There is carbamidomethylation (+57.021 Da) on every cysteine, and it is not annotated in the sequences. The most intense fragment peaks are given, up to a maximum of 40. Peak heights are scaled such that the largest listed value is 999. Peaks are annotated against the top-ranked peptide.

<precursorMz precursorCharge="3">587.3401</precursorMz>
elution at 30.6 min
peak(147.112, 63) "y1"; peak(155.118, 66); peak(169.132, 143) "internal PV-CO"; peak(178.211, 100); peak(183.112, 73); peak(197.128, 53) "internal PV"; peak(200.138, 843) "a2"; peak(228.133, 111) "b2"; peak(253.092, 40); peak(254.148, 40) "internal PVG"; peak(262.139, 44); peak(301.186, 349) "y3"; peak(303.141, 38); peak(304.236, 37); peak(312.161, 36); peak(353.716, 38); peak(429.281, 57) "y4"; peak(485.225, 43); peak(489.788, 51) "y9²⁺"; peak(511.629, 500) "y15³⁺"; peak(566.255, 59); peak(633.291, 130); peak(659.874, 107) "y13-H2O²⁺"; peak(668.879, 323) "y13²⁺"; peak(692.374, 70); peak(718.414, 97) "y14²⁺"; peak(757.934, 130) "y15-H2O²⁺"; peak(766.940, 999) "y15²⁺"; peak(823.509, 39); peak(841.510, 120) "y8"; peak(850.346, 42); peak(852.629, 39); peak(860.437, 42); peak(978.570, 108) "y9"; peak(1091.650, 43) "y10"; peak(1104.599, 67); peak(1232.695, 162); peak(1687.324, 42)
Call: NIPVGSTIHGIELKPGK (very high, 99%)
Modified residues: none
Chemical formula: C79H134N22O23
Bond coverage: 9 of 16

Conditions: Protein digestion was performed with trypsin. Instrument and fragmentation method: Orbitrap Fusion Lumos, HCD.